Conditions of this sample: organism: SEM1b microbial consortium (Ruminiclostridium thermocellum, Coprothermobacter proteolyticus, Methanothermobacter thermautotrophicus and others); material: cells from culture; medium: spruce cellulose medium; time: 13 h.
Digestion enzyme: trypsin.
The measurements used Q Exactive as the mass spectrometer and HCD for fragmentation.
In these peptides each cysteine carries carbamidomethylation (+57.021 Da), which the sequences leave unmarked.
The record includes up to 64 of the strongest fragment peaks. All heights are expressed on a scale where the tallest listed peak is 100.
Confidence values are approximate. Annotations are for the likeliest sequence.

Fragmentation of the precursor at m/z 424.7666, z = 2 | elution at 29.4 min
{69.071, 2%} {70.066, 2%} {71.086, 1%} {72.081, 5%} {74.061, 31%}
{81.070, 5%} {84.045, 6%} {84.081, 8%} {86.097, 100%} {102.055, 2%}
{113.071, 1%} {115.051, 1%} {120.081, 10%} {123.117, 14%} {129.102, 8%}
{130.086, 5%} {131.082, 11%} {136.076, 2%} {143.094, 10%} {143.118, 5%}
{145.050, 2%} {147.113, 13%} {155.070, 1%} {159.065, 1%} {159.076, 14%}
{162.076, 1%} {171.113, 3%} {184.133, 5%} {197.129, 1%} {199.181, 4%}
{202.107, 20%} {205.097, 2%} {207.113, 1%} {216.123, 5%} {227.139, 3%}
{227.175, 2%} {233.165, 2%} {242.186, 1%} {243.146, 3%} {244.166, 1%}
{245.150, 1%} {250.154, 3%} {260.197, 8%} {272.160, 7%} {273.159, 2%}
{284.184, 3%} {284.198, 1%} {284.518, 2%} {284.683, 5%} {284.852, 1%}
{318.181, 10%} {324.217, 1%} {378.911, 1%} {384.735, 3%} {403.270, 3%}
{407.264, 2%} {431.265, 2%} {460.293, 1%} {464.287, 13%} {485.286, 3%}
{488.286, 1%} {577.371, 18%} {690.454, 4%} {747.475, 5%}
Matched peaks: 147.113 [y1 +K], 260.197 [y2 +I], 407.264 [y3 +F], 464.287 [y4 +G], 577.371 [y5 +I], 690.454 [y6 +I], 747.475 [y7 +G], 159.076 [b2 +TG], 272.160 [b3 +I], 129.102 [y1-H2O], 130.086 [y1-NH3], 242.186 [y2-H2O], 74.061 [a1], 131.082 [a2], 244.166 [a3], 143.118 [int(GI-CO)], 171.113 [int(GI)], 199.181 [int(II-CO)], 205.097 [int(GF)], 227.175 [int(II)], 284.198 [int(GII)], 318.181 [int(IGF)], 431.265 [int(IIGF)], 84.081 [imm(K-NH3)], 86.097 [imm(L/I)], 120.081 [imm(F)]
Best hit: TGIIGFIK - 0.50; else TGILGFIK - 0.50
Observed mass: 847.519 Da